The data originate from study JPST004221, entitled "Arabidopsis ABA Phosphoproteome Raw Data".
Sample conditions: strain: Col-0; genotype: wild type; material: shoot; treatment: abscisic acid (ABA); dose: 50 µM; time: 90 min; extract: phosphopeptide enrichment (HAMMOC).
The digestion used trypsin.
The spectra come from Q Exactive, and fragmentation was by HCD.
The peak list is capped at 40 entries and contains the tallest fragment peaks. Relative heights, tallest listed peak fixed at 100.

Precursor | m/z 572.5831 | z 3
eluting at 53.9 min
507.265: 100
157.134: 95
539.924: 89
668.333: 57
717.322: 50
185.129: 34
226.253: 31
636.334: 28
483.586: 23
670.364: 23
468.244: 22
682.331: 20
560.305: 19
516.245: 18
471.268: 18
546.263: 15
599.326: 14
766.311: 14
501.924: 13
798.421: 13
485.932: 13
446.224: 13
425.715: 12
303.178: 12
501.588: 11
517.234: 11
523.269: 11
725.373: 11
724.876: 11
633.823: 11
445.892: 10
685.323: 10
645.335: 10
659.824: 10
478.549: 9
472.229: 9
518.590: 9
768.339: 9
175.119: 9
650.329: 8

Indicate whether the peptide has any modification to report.
Yes, report phosphorylation on S3, oxidation on M4 and phosphorylation on S12.

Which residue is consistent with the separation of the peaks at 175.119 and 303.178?
Between the peaks lies a gap of 128.059, matching glutamine (Q), for which the residue mass is 128.059.

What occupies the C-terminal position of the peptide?
The residue is arginine (R).

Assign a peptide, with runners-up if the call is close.
#1 ALS[Phospho]M[Oxidation]AIHQAQVS[Phospho]QR (99%)

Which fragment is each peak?
157.134 a2
175.119 y1
185.129 b2
303.178 y2
425.715 b8-H3PO4++
468.244 y8-H3PO4++
471.268 y4-H3PO4
517.234 y8++
539.924 precursor-H3PO4+++
560.305 y10-H3PO4++
599.326 y5-H3PO4
633.823 y11-H3PO4++
670.364 y6-H3PO4
717.322 y12-H3PO4++
766.311 y12++
768.339 y6
798.421 y7-H3PO4

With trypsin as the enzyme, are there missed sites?
None were missed.

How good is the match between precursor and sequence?
The mass error is +0.7 ppm, as the calculated m/z is 572.5827.

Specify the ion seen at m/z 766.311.
The annotation at m/z 766.311 is y12++, which stands for the last 12 residues (SMAIHQAQVSQR), charge 2+.

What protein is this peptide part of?
Putative methylesterase 12, chloroplastic (MES12, Q940H7), residues 45 to 58; the same sequence is also encoded elsewhere (other genes: 4).